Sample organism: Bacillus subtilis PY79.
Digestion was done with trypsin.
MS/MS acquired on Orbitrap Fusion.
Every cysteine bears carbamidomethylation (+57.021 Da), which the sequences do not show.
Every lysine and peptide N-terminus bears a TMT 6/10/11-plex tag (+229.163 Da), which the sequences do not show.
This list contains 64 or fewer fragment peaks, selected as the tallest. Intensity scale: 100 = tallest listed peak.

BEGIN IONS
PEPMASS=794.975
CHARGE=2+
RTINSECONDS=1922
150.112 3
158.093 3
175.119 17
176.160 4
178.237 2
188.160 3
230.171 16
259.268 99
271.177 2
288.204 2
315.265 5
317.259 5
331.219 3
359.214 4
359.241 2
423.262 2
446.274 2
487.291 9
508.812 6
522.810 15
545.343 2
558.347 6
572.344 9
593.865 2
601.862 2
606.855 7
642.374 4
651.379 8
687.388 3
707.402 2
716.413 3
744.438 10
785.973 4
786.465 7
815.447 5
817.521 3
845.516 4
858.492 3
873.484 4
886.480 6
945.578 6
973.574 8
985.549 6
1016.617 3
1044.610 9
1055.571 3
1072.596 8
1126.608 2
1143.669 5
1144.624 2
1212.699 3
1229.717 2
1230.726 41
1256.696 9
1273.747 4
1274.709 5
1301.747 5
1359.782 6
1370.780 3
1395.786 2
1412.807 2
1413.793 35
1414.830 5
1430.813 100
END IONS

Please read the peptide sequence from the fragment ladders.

The 2+ precursor ion, m/z 794.975, has neutral mass 1587.935 Da.

Series: y; read from: C-terminus; start: water plus a proton (19.018):
y1 175.119: +156.101 = R
y2 288.204: +113.085 = L/I
y3 359.241: +71.037 = A
y4 446.274: +87.033 = S
y5 545.343: +99.069 = V
y7 744.438: +199.095 = a gap that fits A + Q (order open)
y8 873.484: +129.046 = E
Difference between MH+ and the last y ion: 715.46 = a gap that fits E + K(+229.16), after taking off the terminal +229.16 (order open)

b fragments, read from the N-terminus, starting with one proton (1.007):
b1 359.214: +358.207 = E with the terminal +229.16
b3 845.516: +486.302 = a gap that fits E + K(+229.16) (order open)
b4 973.574: +128.058 = Q
b5 1044.610: +71.036 = A
b? 1301.747: +257.137 = a gap that fits R + T (order open)
b? 1414.830: +113.083 = L/I
Subtracting water and the last b ion from MH+: 156.10 = R

From b 359.214, y 873.484 and the neutral mass: 357.25 = K(+229.16)

The match is the peptide EKEQAVSALR. Its calculated mass is 1587.935 Da. The ladders do not distinguish L from I.

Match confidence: 99%
Fragment ions: 175.119 is y1, 288.204 is y2, 359.241 is y3, 446.274 is y4, 545.343 is y5, 744.438 is y7, 873.484 is y8, 359.214 is b1, 845.516 is b3, 973.574 is b4, 1044.610 is b5, 522.810 is b5 2+, 572.344 is b6 2+, 1301.747 is b8, 651.379 is b8 2+, 1414.830 is b9, 158.093 is y1-NH3, 271.177 is y2-NH3, 1212.699 is b7-H2O, 606.855 is b7-H2O 2+, 642.374 is b8-H2O 2+, 331.219 is a1, 817.521 is a3, 945.578 is a4, 1016.617 is a5, 1273.747 is a8, 785.973 is precursor-H2O 2+, 786.465 is precursor-NH3 2+, 230.171 is cleaved tag